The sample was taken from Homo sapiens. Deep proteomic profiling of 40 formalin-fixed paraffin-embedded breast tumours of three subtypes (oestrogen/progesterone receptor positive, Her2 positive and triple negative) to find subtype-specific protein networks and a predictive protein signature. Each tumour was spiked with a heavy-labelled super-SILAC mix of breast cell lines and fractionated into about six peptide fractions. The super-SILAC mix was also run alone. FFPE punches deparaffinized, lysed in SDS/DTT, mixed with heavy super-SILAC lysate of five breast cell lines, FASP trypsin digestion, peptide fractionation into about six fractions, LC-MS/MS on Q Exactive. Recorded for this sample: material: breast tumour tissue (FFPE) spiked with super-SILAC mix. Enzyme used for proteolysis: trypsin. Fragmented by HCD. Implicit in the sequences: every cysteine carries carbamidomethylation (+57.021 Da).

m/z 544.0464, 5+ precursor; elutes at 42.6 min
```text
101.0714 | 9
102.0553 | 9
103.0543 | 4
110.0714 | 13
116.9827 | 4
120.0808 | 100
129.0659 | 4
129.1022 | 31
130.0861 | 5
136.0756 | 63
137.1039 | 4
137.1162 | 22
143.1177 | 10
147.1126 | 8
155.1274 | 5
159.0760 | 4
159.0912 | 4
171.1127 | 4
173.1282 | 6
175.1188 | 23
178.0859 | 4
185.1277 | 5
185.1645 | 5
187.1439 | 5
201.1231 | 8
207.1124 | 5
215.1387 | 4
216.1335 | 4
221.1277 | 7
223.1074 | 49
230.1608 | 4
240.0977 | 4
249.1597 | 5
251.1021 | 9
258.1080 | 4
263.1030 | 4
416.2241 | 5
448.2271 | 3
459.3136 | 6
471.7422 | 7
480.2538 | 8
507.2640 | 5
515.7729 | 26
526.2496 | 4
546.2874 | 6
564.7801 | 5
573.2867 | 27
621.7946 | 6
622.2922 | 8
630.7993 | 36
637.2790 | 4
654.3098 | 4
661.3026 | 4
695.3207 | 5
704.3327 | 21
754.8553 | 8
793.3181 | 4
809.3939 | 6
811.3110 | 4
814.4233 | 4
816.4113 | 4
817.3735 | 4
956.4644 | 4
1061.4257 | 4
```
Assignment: SYNQEHSQSFTFDDAQQEDRKR (99%)
Modified residues: none; Molecular formula: C113H166N36O43; Share of listed intensity explained: 67%; Bond coverage: 11 of 21; Protein: Chaperone Ric-8A (RIC8A, Q9NPQ8); Protein positions: 24-45; Species: Homo sapiens; Observed mass: 2715.196 Da; Residues whose order the peaks leave open: S1-Y2, N3-S9, Q17-D19, R20-K21
Labelled peaks:
immonium Q: 101.07
immonium E: 102.06
immonium H: 110.07
immonium F: 120.08
immonium Y: 136.08
y1: 175.12
a2: 223.11
y3(2+): 230.16
internal QE-18: 240.10
b2: 251.10
internal QE: 258.11
internal FD: 263.10
y6(2+): 416.22
y3: 459.31
y7-17(2+): 471.74
y7(2+): 480.25
y8-17(2+): 507.26
y8(2+): 515.77
y9(2+): 573.29
y10-18(2+): 621.79
y10-18(2+) 13C: 622.29
y10(2+): 630.80
y11-18(2+): 695.32
y11(2+): 704.33
y12(2+): 754.86
b9: 1061.43